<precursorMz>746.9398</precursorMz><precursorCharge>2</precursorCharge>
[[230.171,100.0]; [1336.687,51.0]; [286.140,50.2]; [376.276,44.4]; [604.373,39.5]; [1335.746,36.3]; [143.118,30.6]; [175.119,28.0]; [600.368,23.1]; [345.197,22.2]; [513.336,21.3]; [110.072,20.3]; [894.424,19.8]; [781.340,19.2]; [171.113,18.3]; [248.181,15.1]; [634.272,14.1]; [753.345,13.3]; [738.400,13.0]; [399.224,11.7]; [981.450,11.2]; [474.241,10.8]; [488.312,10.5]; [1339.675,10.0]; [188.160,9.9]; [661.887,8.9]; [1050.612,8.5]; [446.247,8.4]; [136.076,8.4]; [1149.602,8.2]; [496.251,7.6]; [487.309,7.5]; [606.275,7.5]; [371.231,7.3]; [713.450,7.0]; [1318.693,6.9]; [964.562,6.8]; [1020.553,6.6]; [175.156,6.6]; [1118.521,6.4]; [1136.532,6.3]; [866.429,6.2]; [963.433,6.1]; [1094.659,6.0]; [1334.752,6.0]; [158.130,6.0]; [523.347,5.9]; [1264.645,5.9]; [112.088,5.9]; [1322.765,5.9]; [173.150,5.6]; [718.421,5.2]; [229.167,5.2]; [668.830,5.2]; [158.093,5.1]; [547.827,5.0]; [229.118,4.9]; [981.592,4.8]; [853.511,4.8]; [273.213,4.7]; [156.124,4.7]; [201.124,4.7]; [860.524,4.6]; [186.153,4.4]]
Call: AVDLIQK(+229.16)GYTR (0.99)
Mods: a TMT 6/10/11-plex tag on K7; Molecular formula: C64[13C]4H114N17[15N]O19; Calculated monoisotopic mass: 1491.8612 Da; Precursor mass error: +2.6 ppm; Bond coverage: 6 of 10; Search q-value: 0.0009; Neutral mass: 1491.865 Da; Order not shown by the fragments: A1-V2, I5-Q6, G8-T10
Fragment ions:
112.088 → imm. R-NH3
136.076 → imm. Y
143.118 → a2
158.093 → y1-NH3
171.113 → b2
175.119 → y1
230.171 → intact tag
286.140 → b3
371.231 → a4
399.224 → b4
496.251 → y4
547.827 → y7^2+
604.373 → y8^2+
661.887 → y9^2+
853.511 → y5
1094.659 → y7
1322.765 → y9

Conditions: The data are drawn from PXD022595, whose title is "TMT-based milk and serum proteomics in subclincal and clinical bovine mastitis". Sample organism: Bos taurus. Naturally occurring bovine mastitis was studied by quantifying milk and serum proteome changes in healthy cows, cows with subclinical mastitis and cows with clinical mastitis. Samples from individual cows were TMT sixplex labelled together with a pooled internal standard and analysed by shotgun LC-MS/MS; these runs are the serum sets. The protease here was trypsin. These spectra were measured on Q Exactive.